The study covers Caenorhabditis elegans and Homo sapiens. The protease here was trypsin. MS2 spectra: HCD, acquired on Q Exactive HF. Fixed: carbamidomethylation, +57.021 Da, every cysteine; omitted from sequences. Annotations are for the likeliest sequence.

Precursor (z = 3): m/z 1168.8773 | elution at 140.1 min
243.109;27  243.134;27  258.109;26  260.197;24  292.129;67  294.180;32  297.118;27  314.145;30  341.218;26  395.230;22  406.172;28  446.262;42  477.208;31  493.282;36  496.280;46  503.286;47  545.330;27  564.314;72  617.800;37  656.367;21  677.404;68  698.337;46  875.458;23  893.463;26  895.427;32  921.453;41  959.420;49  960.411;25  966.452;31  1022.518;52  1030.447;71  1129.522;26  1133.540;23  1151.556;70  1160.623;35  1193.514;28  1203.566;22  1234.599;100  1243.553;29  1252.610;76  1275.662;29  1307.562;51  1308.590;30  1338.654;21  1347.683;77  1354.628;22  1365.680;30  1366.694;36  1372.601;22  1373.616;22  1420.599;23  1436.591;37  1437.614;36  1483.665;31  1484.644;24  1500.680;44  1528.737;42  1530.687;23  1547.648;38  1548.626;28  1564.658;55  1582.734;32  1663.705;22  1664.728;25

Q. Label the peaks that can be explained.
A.
y2: 294.180
y3: 395.230
y4: 496.280
y6: 698.337
y8: 959.420
y9: 1030.447
y10: 1193.514
y11: 1307.562
y12: 1436.591
y13: 1564.658
y14: 1663.705
b2: 243.134
b4: 493.282
b5: 564.314
b6: 677.404
b8: 893.463
b9: 1022.518
b10: 1151.556
b11: 1252.610
b12: 1365.680
b13: 1528.737
b16 2+: 921.453
y9-CH4SO: 966.452
y10-CH4SO: 1129.522
y11-CH4SO: 1243.553
y12-CH4SO: 1372.601
y13-NH3: 1547.648
b8-H2O: 875.458
b10-H2O: 1133.540
b11-H2O: 1234.599
b11-H2O 2+: 617.800
b12-H2O: 1347.683
internal QN: 243.109
internal QE: 258.109
internal YQ: 292.129
internal QNA: 314.145
internal YQN: 406.172
internal YQNA: 477.208
b12 iso1: 1366.694
y12-CH4SO iso1: 1373.616

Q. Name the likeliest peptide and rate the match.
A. EIIHAISEEETIYQNAVQENYANM[Oxidation]SDTTFK
Certainty: 99%

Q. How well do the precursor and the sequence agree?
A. Theoretical m/z 1168.8752; mass error +1.8 ppm.